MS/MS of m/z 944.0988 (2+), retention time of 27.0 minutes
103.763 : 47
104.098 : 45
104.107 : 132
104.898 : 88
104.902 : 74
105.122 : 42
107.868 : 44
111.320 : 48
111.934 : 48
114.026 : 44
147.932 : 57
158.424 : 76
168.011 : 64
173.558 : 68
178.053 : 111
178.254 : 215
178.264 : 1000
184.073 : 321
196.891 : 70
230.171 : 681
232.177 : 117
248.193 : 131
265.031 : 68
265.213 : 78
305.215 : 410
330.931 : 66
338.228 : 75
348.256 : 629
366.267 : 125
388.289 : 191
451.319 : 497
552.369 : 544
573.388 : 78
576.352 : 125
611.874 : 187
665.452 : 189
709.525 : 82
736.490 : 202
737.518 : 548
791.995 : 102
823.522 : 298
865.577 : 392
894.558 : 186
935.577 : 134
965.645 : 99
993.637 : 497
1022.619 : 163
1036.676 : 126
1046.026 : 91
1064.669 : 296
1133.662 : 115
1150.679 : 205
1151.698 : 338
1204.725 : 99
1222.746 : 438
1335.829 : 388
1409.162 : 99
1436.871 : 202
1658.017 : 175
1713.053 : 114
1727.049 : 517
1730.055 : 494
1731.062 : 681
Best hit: [TMTpro]-K[TMTpro]QQASAITK[TMTpro] (very strong)
Modified residues: a TMTpro tag on the N-terminus, a TMTpro tag on K1 and a TMTpro tag on K9
Molecular formula: C65[13C]21H150N16[15N]6O23
Calculated monoisotopic mass: 1886.1771 Da
Source protein: Myozenin-2 (Myoz2, Q9JJW5)
Location: 12-20
Precursor neutral mass: 1886.183 Da
Interpreted peaks:
103.763 : 47 [?]
104.098 : 45 [?]
104.107 : 132 [?]
104.898 : 88 [?]
104.902 : 74 [?]
105.122 : 42 [?]
107.868 : 44 [?]
111.320 : 48 [?]
111.934 : 48 [?]
114.026 : 44 [?]
147.932 : 57 [?]
158.424 : 76 [?]
168.011 : 64 [?]
173.558 : 68 [?]
178.053 : 111 [?]
178.254 : 215 [?]
178.264 : 1000 [?]
184.073 : 321 [?]
196.891 : 70 [?]
230.171 : 681 [?]
232.177 : 117 [?]
248.193 : 131 [?]
265.031 : 68 [?]
265.213 : 78 [?]
305.215 : 410 [whole tag]
330.931 : 66 [?]
338.228 : 75 [?]
348.256 : 629 [?]
366.267 : 125 [?]
388.289 : 191 [?]
451.319 : 497 [y1]
552.369 : 544 [y2]
573.388 : 78 [?]
576.352 : 125 [b5^2]
611.874 : 187 [b6^2]
665.452 : 189 [y3]
709.525 : 82 [a1]
736.490 : 202 [y4]
737.518 : 548 [b1]
791.995 : 102 [?]
823.522 : 298 [y5]
865.577 : 392 [b2]
894.558 : 186 [y6]
935.577 : 134 [prec-NH3^2]
965.645 : 99 [a3]
993.637 : 497 [b3]
1022.619 : 163 [y7]
1036.676 : 126 [a4]
1046.026 : 91 [?]
1064.669 : 296 [b4]
1133.662 : 115 [?]
1150.679 : 205 [y8]
1151.698 : 338 [b5]
1204.725 : 99 [b6-H2O]
1222.746 : 438 [b6]
1335.829 : 388 [b7]
1409.162 : 99 [?]
1436.871 : 202 [b8]
1658.017 : 175 [?]
1713.053 : 114 [?]
1727.049 : 517 [?]
1730.055 : 494 [?]
1731.062 : 681 [?]

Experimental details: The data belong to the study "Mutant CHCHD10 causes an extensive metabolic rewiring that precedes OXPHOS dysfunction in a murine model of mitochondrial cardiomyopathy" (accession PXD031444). The sample was taken from Mus musculus. The digest was prepared with trypsin. Spectra from Orbitrap Fusion Lumos, fragmentation method HCD.